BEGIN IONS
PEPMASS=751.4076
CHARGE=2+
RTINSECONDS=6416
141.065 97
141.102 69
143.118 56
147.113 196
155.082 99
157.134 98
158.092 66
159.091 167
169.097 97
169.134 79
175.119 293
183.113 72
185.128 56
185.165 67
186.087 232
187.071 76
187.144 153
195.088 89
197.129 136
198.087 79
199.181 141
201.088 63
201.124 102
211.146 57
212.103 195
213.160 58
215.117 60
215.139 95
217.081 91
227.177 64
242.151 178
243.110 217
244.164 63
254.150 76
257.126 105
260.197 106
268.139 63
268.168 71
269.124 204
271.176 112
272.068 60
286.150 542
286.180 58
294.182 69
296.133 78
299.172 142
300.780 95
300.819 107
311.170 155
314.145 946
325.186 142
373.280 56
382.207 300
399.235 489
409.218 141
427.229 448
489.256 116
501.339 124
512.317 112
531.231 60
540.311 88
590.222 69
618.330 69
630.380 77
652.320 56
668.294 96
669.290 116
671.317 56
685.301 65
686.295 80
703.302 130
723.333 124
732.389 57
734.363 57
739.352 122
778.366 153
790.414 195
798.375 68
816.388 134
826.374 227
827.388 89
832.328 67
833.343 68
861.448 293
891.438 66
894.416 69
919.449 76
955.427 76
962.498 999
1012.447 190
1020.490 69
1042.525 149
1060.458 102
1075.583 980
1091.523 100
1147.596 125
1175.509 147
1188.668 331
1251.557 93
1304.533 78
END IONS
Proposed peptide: GAGGAIITAC[Carbamidomethyl]EQLLK
ID confidence: very strong
Alternative assignments: none close
Theoretical neutral mass: 1500.7970 Da; Mass error: +2.4 ppm; Intensity explained: 48%; Bond coverage: 12 of 14; From protein: Trimeric intracellular cation channel type B (Tmem38b, Q68FV1); Protein positions: 152-166; Species: Rattus norvegicus
Interpreted peaks:
y1	147.113
a3	158.092
b3	186.087
int. GAI	242.151
b4	243.110
int. AGGA	257.126
y2	260.197
a5	286.150
b5-H2O	296.133
int. GGAI	299.172
b5	314.145
y3	373.280
a6	399.235
b6-H2O	409.218
b6	427.229
y4	501.339
a7	512.317
b7	540.311
y5	630.380
y6	790.414
y7	861.448
y8	962.498
y9	1075.583
y10	1188.668

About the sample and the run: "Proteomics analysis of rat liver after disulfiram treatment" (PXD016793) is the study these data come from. The sample material stems from Rattus norvegicus. Conditions of this sample: strain: Sprague-Dawley; material: liver; treatment: none (standard diet alone); dose: 0 mg/kg body weight; medium: standard diet; time: 12 weeks. Enzyme: trypsin. Recorded with HCD fragmentation (instrument: Q Exactive).